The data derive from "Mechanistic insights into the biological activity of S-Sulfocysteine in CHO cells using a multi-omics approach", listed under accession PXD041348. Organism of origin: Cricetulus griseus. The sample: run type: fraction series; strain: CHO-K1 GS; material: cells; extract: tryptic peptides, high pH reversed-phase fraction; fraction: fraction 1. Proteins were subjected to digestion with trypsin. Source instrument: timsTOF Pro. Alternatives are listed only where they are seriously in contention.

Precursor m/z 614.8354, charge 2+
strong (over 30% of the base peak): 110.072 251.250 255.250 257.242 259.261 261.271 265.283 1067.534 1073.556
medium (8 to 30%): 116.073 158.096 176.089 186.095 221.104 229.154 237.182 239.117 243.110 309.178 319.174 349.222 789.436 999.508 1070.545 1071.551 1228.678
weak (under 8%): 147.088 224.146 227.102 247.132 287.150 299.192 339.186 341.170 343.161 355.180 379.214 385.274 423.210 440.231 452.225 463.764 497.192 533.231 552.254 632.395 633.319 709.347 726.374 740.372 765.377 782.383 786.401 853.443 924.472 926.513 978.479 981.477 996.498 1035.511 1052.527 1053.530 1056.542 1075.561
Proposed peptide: no confident match